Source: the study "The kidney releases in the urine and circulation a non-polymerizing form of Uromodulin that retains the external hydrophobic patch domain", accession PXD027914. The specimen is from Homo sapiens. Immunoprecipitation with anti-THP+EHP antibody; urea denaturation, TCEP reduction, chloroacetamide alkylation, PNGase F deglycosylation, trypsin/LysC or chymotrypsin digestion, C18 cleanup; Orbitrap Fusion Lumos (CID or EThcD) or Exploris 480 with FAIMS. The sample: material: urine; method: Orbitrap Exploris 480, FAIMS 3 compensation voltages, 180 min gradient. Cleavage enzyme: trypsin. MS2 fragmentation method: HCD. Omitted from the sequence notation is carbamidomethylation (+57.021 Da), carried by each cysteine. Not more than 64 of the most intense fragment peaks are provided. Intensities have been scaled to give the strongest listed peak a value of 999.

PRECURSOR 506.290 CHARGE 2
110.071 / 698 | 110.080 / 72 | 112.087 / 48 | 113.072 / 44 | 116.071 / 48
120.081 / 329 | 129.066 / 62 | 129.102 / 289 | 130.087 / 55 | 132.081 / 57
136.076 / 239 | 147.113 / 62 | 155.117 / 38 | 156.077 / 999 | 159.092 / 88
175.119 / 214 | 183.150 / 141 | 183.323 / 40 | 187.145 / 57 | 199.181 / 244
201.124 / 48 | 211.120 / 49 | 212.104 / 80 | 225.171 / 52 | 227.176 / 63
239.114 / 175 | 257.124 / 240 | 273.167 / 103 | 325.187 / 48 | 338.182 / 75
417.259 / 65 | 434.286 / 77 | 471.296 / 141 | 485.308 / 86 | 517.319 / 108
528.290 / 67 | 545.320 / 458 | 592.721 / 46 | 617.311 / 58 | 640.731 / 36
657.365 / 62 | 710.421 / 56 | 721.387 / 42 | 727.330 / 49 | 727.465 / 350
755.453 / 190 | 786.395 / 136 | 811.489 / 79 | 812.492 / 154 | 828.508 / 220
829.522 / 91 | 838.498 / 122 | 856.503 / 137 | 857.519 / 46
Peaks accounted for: 156.08 is y1; 110.07 is imm(H); 545.32 is b4; 727.47 is a6; 120.08 is imm(F); 257.12 is y2; 828.51 is a7; 755.45 is b6; 239.11 is y2-H2O; 856.50 is b7; 838.50 is b7-H2O; 273.17 is b4^2; 528.29 is b4-NH3; 417.26 is b3; 112.09 is imm(R-NH3)
Likeliest peptide: RLFQPLTH
How sure: very likely, 90%
PTMs: none
Elemental formula: C47H74N14O11
Taxon: Homo sapiens
Observed mass: 1010.565 Da
Cleavage: one end was not made by the enzyme